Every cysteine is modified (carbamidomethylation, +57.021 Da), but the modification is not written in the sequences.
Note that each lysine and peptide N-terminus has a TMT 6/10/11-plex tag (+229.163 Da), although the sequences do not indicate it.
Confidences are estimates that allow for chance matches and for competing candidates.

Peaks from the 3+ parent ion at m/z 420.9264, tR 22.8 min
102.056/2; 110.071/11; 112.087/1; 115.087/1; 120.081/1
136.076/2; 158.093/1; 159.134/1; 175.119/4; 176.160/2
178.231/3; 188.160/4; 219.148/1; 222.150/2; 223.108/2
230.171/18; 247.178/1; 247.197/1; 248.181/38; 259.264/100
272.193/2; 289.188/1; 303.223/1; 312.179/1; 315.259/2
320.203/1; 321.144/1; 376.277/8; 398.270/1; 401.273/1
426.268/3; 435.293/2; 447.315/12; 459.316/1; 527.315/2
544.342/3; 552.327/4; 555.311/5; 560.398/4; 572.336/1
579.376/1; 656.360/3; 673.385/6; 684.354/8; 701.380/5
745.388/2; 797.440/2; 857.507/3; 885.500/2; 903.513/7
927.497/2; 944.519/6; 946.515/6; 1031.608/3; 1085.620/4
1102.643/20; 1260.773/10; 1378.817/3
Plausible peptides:
  GREELAK - 0.99
Modifications: only the fixed ones | Molecular formula: C49[13C]8H99N13[15N]2O16 | Calculated monoisotopic mass: 1259.7603 Da | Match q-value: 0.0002 | Protein: Aminopeptidase AmpS (ampS, P39762) | Residues: 87-93 | Neutral mass: 1259.757 Da
Fragment ions: 102.056 is immonium E | 112.087 is immonium R-17 | 222.150 is b2^2 | 230.171 is intact tag | 272.193 is y3-17^2 | 376.277 is y1 | 426.268 is b2-17 | 447.315 is y2 | 544.342 is a3 | 555.311 is b3-17 | 560.398 is y3 | 572.336 is b3 | 673.385 is a4 | 684.354 is b4-17 | 701.380 is b4 | 797.440 is b5-17 | 857.507 is a6 | 885.500 is b6 | 1260.773 is prec

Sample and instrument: The sample under study is from Bacillus subtilis PY79. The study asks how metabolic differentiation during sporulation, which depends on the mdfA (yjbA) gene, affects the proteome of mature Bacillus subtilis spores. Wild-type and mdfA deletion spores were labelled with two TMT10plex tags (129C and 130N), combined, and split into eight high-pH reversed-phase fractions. Sample conditions: strain: PY79; material: mature spores; extract: high pH reversed-phase peptide fraction; fraction: 8. Proteins were proteolysed with trypsin. Instrument | Orbitrap Fusion.